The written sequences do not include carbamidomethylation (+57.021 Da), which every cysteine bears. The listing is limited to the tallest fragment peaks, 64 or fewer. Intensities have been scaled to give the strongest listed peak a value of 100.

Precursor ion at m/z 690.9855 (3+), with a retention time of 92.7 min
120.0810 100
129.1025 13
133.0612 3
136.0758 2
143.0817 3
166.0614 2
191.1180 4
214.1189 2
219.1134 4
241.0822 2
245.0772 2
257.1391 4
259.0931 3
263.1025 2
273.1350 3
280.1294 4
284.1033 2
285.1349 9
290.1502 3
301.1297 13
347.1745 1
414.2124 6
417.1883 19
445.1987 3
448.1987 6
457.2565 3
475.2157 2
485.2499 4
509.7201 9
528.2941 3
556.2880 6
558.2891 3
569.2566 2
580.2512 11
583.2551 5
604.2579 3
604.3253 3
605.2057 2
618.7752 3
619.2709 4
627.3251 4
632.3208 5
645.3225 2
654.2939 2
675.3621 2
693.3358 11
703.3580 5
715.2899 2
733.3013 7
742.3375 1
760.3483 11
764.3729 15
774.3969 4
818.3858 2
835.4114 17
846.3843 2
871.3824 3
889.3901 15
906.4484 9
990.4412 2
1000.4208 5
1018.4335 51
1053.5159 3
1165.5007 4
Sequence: DGLKGSSDEEFAAALYHFN
Match confidence: secure
Alternatives: nothing close
Mods: none; Chemical formula: C92H131N23O32; Mass error: +0.8 ppm; Intensity explained: 85%
Ion assignments:
120.0810 100 F immonium
129.1025 13 unassigned
133.0612 3 y1
136.0758 2 Y immonium
143.0817 3 AA internal
166.0614 2 unassigned
191.1180 4 FA-CO internal
214.1189 2 AAA internal
219.1134 4 FA internal
241.0822 2 EE-H2O internal
245.0772 2 DE internal
257.1391 4 HF-CO internal
259.0931 3 EE internal
263.1025 2 y2-NH3
273.1350 3 YH-CO internal
280.1294 4 y2
284.1033 2 unassigned
285.1349 9 HF internal
290.1502 3 FAA internal
301.1297 13 YH internal
347.1745 1 y5(2+)
414.2124 6 LYH internal
417.1883 19 y3
445.1987 3 b9(2+)
448.1987 6 YHF internal
457.2565 3 unassigned
475.2157 2 unassigned
485.2499 4 ALYH internal
509.7201 9 b10(2+)
528.2941 3 unassigned
556.2880 6 unassigned
558.2891 3 b6
569.2566 2 unassigned
580.2512 11 y4
583.2551 5 b11(2+)
604.2579 3 unassigned
604.3253 3 unassigned
605.2057 2 unassigned
618.7752 3 b12(2+)
619.2709 4 b12(2+) 13C
627.3251 4 unassigned
632.3208 5 unassigned
645.3225 2 b7
654.2939 2 b13(2+)
675.3621 2 unassigned
693.3358 11 y5
703.3580 5 unassigned
715.2899 2 unassigned
733.3013 7 unassigned
742.3375 1 b8-H2O
760.3483 11 b8
764.3729 15 y6
774.3969 4 unassigned
818.3858 2 y7-NH3
835.4114 17 y7
846.3843 2 unassigned
871.3824 3 b9-H2O
889.3901 15 b9
906.4484 9 y8
990.4412 2 a10
1000.4208 5 b10-H2O
1018.4335 51 b10
1053.5159 3 y9
1165.5007 4 b11

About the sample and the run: The digesting enzyme was Asp-N. Instrument and fragmentation method: Orbitrap Exploris 480, HCD.